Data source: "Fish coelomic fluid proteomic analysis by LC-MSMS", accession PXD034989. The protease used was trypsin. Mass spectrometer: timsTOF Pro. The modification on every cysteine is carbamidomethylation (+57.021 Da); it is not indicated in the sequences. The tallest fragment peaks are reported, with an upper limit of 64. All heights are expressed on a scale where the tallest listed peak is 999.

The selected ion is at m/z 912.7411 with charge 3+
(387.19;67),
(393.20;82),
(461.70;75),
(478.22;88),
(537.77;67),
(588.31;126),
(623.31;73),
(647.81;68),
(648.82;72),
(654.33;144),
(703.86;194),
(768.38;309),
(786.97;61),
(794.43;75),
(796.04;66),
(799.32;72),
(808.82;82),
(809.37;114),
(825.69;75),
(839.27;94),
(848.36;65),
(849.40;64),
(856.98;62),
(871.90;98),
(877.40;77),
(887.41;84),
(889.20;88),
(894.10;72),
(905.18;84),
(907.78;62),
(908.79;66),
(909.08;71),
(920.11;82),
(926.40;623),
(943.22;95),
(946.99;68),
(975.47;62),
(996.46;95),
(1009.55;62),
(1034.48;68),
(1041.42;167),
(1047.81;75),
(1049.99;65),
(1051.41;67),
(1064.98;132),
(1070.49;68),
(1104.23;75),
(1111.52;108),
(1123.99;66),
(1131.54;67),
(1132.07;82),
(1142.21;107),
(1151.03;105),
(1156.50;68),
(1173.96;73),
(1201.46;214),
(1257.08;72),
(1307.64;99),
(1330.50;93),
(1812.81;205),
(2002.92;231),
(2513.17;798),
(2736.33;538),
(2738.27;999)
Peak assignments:
387.19  int(TADV)
478.22  y4
654.33  b12 2+
703.86  b13 2+
768.38  b14 2+
794.43  b7
926.40  y8
1041.42  y9
1201.46  y10
1307.64  b12
1330.50  y11
Peptide call: LTLTLHDPETADVECDPGYMSTDR (90%)
Mods: only the fixed ones | Chemical formula: C114H178N30O44S2 | Share of listed intensity explained: 24% | Bonds covered: 7 of 23 | Order not shown by the fragments: L1-D7, P8-D12, P17-M20, S21-R24